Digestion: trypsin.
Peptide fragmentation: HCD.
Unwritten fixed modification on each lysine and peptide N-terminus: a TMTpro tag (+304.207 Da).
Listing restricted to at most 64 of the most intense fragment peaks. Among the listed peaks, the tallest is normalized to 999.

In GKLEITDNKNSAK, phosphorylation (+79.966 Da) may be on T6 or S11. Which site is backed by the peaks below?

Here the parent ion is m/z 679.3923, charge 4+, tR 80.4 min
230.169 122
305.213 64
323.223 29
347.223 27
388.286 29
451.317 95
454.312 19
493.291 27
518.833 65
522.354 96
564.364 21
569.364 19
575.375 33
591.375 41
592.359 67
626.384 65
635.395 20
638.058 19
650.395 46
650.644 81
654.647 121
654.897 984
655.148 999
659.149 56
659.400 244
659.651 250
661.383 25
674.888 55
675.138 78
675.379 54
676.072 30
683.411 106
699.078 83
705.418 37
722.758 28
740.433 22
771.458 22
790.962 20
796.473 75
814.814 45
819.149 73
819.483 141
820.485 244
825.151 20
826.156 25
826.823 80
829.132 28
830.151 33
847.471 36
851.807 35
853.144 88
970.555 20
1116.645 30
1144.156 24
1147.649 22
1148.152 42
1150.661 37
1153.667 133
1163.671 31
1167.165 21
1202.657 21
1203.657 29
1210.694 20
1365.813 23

S11, not T6, is consistent with b10^3+ at 676.072, b7^2+ at 683.411 and b7 at 1365.813. S11 is the site: GKLEITDNKNS[+79.9663]AK.

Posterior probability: 0.98
Fragment assignments:
655.148: prec-H3PO4^4+ iso1
654.897: prec-H3PO4^4+
683.411: b7^2+
522.354: y2
451.317: y1
675.138: prec-NH3^4+
518.833: b4^2+
626.384: y6-H3PO4^2+
305.213: tag ion
674.888: prec-H2O^4+
591.375: y3-H3PO4
705.418: y4-H3PO4
575.375: b5^2+
676.072: b10^3+
1365.813: b7
740.433: b8^2+
790.962: y9-H3PO4^2+
569.364: y5-H3PO4^2+
638.058: b9^3+
454.312: b3^2+